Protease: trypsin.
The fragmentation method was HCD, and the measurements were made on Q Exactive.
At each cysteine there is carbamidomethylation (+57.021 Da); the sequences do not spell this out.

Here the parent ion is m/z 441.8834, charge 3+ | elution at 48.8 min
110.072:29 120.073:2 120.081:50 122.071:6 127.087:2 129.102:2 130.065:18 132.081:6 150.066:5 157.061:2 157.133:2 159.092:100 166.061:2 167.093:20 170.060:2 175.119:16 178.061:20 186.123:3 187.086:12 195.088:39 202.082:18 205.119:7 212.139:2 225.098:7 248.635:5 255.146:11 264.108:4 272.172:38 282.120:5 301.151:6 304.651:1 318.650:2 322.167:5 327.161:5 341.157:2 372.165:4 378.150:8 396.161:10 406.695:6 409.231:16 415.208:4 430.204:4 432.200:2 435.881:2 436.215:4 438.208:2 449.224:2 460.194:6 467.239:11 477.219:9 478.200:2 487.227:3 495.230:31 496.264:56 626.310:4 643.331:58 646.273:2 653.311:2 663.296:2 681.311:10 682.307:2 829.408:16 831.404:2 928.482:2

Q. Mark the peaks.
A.
159.092  imm W
643.331  y5
496.264  y4
120.081  imm F
195.088  b2
272.172  y2
495.230  b5
110.072  imm H
167.093  a2
202.082  internal SN
175.119  y1
409.231  y3
829.408  y6
255.146  y2-NH3
467.239  a5
681.311  b6
396.161  b4
477.219  b5-H2O
378.150  b4-H2O
205.119  y3++
225.098  internal HS
301.151  internal SNV
406.695  y6-NH3++
248.635  y4++
282.120  b3
322.167  y5++
415.208  y6++
264.108  b3-H2O
372.165  internal FSH
626.310  y5-NH3
487.227  internal SNVW
438.208  internal HSNV
478.200  b5-NH3
341.157  b6++
928.482  y7
653.311  a6
663.296  b6-H2O
435.881  precursor-H2O+++

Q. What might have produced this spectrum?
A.
  GHSNVWFSHPR - confident, 99%

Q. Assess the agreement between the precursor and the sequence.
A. The deviation from the calculated m/z of 441.8829 is +1.1 ppm.

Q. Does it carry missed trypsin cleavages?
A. No missed sites.